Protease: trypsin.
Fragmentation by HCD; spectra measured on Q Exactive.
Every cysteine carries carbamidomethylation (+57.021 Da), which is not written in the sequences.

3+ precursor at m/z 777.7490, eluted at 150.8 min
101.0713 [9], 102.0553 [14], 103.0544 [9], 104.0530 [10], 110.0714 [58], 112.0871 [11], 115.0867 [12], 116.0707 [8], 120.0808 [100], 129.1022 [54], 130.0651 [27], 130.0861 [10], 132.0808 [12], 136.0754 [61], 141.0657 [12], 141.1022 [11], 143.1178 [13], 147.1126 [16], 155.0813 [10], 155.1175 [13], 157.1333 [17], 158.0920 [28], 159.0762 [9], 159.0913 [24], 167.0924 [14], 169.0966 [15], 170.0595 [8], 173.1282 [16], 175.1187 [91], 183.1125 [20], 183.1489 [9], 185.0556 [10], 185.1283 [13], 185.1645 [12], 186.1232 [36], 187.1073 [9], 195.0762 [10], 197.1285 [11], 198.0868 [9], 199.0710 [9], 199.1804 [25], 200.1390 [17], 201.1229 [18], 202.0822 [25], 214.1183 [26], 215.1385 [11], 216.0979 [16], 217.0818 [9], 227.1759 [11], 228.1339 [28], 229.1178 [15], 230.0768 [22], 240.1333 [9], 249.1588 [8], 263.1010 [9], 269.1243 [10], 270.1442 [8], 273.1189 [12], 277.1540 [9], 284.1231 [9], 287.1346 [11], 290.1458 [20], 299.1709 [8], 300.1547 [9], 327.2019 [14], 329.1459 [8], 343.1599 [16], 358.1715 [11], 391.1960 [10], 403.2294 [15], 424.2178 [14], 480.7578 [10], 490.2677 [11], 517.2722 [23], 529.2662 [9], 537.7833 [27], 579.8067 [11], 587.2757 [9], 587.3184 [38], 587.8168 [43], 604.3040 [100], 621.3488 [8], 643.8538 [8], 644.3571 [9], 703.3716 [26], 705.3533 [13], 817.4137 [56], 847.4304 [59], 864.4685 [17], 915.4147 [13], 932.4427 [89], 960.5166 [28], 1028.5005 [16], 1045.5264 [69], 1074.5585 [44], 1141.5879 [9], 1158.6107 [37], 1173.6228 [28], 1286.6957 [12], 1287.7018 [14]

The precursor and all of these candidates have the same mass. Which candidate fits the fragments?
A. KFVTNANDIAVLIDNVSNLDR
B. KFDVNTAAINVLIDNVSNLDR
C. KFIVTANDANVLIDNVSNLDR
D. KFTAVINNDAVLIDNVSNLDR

Best fit: B
Counting the matched b and y ions gives 18 for A, 25 for B, 20 for C and 18 for D.

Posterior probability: 0.99
Peak labels: 112.09 -> immonium R-NH3; 120.08 -> immonium F; 157.13 -> int AI-CO; 158.09 -> y1-NH3; 169.10 -> int VS-H2O; 175.12 -> y1; 185.13 -> int AI; 186.12 -> int VN-CO; 187.11 -> int VS; 198.09 -> int NT-H2O; 199.18 -> int LI-CO; 200.14 -> int IN-CO; 201.12 -> int ID-CO; 202.08 -> int SN; 214.12 -> int VN; 216.10 -> int NT; 227.18 -> int LI; 228.13 -> int IN; 229.12 -> int ID; 230.08 -> int DN; 263.10 -> int FD; 269.12 -> int NTA-H2O; 273.12 -> y2-NH3; 287.13 -> int NTA; 290.15 -> y2; 299.17 -> int AIN; 327.20 -> int INV; 329.15 -> int DVN; 343.16 -> int IDN; 358.17 -> int NTAA; 391.20 -> b3; 403.23 -> y3; 424.22 -> b8++; 480.76 -> b9++; 490.27 -> b4; 517.27 -> y4; 529.27 -> b10-NH3++; 537.78 -> b10++; 579.81 -> y10++; 587.28 -> b5-NH3; 587.32 -> b11++; 587.82 -> b11++ isotope; 604.30 -> b5; 643.85 -> b12++; 644.36 -> b12++ isotope; 703.37 -> y6; 705.35 -> b6; 817.41 -> y7; 847.43 -> b8; 864.47 -> b16++; 915.41 -> y8-NH3; 932.44 -> y8; 960.52 -> b9; 1028.50 -> y9-NH3; 1045.53 -> y9; 1074.56 -> b10; 1141.59 -> y10-NH3; 1158.61 -> y10; 1173.62 -> b11; 1286.70 -> b12; 1287.70 -> b12 isotope